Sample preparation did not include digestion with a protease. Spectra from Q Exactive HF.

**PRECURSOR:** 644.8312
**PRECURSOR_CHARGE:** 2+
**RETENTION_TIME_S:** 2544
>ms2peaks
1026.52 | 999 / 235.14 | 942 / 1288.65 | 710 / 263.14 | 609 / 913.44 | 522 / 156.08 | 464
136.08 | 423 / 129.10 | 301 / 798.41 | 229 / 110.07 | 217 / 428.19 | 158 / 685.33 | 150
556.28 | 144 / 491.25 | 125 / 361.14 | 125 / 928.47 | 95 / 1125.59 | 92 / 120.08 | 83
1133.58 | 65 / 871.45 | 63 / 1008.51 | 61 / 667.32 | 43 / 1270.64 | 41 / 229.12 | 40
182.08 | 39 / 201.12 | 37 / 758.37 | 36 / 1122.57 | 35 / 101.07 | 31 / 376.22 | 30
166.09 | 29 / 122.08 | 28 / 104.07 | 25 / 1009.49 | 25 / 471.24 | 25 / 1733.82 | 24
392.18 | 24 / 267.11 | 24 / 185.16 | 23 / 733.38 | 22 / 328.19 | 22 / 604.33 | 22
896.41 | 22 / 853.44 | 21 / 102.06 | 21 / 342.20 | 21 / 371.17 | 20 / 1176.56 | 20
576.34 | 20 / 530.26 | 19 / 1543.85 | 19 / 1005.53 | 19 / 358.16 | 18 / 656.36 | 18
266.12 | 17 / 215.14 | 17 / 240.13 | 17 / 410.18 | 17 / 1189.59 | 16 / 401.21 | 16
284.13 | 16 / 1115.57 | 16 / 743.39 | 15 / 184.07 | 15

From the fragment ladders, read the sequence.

The precursor ion (m/z 644.8312, charge 2+) has a neutral mass of 1287.648 Da.

Take water plus a proton (19.018) as the start and read the y series from the C-terminus:
y1 156.08: +137.06 = H
y2 284.13: +128.05 = Q
y3 371.17: +87.04 = S
y4 428.19: +57.02 = G
y5 556.28: +128.09 = K
y6 685.33: +129.05 = E
y7 798.41: +113.08 = L/I
y8 913.44: +115.03 = D
y9 1026.52: +113.08 = L/I
y10 1125.59: +99.07 = V
From the last y ion to the intact peptide (MH+): 163.07 = Y

b ladder (N-terminus first), start = proton (1.007):
b2 263.14: +262.13 = a gap (could be V + Y, in either order)
b3 376.22: +113.08 = L/I
b4 491.25: +115.03 = D
b5 604.33: +113.08 = L/I
b6 733.38: +129.05 = E
b ion 1005.53: +272.15 = an unresolved gap
b ion 1133.58: +128.05 = Q
From the final b ion to the whole peptide (MH+ minus water): 137.06 = H

The matching sequence is YVIDLEKGSQH, which has a calculated mass of 1287.646 Da. The ladders do not distinguish L from I.

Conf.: very strong, 99%
Fragment matches: y1+ +H (156.08) | y2+ +Q (284.13) | y3+ +S (371.17) | y4+ +G (428.19) | y5+ +K (556.28) | y6+ +E (685.33) | y7+ +L (798.41) | y8+ +D (913.44) | y9+ +I (1026.52) | y10+ +V (1125.59) | b2+ +YV (263.14) | b3+ +I (376.22) | b4+ +D (491.25) | b5+ +L (604.33) | b6+ +E (733.38) | b9+ +KGS (1005.53) | b10+ +Q (1133.58) | y2-H2O+ (266.12) | y2-NH3+ (267.11) | y4-H2O+ (410.18) | y6-H2O+ (667.32) | y8-NH3+ (896.41) | y9-H2O+ (1008.51) | y9-NH3+ (1009.49) | b10-H2O+ (1115.57) | a2+ (235.14) | a5+ (576.34) | p+ (1288.65) | internal ID-CO (201.12) | internal ID (229.12) | internal VID (328.19) | internal IDL (342.20) | internal DLE (358.16) | internal KGSQ (401.21) | internal IDLE (471.24) | Q immonium (101.07) | E immonium (102.06) | H immonium (110.07) | Y immonium (136.08)